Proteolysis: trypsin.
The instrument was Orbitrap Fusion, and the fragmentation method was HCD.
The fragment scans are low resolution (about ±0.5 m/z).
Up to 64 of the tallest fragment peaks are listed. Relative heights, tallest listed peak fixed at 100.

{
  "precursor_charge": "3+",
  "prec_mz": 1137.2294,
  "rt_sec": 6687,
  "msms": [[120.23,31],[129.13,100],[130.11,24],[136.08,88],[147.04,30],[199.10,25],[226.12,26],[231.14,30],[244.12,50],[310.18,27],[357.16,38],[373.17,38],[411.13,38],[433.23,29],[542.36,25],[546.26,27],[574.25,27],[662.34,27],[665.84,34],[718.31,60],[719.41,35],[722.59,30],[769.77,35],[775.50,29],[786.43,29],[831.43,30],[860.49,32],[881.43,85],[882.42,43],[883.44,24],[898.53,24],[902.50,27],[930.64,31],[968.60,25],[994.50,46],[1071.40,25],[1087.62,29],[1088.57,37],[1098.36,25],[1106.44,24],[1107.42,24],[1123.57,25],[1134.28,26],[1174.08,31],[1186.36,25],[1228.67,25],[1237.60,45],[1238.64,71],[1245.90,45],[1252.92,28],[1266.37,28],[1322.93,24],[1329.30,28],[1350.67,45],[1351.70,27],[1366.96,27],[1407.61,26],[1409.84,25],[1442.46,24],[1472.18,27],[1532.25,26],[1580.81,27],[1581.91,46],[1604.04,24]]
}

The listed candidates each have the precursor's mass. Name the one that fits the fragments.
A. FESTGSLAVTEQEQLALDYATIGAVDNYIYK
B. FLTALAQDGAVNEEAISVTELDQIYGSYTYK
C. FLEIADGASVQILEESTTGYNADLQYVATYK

Answer: B
b and y ions matched: 3 for A, 15 for B and 5 for C.

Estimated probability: 0.99
Fragment ions:
* 120.23 = Imm-F
* 129.13 = y1-H2O
* 136.08 = Imm-Y
* 147.04 = y1
* 310.18 = y2
* 411.13 = y3
* 433.23 = b4
* 546.26 = b5
* 574.25 = y4
* 718.31 = y6
* 719.41 = y6+i
* 860.49 = b8
* 881.43 = y7
* 882.42 = y7+i
* 994.50 = y8
* 1087.62 = b11
* 1237.60 = y10
* 1350.67 = y11
* 1351.70 = y11+i
* 1409.84 = b27-H2O(2+)
* 1580.81 = y13